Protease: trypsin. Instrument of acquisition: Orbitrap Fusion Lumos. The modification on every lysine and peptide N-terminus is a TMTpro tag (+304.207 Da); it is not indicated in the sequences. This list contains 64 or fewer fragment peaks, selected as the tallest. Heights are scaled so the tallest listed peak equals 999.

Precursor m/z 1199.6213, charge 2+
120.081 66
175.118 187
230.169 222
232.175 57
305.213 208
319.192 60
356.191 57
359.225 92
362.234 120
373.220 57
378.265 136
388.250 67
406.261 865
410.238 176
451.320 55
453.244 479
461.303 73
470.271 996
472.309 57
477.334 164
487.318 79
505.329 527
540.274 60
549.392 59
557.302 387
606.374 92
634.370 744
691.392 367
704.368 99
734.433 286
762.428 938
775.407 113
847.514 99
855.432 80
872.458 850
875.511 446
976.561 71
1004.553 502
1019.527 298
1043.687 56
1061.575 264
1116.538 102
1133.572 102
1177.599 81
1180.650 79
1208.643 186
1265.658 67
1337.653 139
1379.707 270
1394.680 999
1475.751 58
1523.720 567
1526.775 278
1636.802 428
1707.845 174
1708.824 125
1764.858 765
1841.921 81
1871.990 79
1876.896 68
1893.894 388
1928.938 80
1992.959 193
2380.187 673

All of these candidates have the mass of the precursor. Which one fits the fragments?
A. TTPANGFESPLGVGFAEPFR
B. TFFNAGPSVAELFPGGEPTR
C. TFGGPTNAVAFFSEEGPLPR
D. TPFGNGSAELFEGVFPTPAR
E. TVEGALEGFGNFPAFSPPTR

Candidate E. b and y ions with a match: 3 for A, 4 for B, 3 for C, 3 for D and 30 for E.

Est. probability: 99%
Marked peaks: 120.081 immonium F, 175.118 y1, 305.213 intact tag, 356.191 y3-NH3, 373.220 y3, 378.265 a1, 406.261 b1, 453.244 y4-NH3, 470.271 y4, 477.334 a2, 487.318 b2-H2O, 505.329 b2, 540.274 y5-NH3, 557.302 y5, 606.374 a3, 634.370 b3, 691.392 b4, 704.368 y6, 734.433 a5, 762.428 b5, 775.407 y7, 847.514 a6, 855.432 y8-NH3, 872.458 y8, 875.511 b6, 976.561 a7, 1004.553 b7, 1019.527 y9, 1061.575 b8, 1116.538 y10-NH3, 1133.572 y10, 1180.650 a9, 1208.643 b9, 1265.658 b10, 1337.653 y12, 1379.707 b11, 1394.680 y13, 1523.720 y14, 1526.775 b12, 1636.802 y15, 1707.845 y16, 1764.858 y17, 1841.921 b15, 1893.894 y18, 1992.959 y19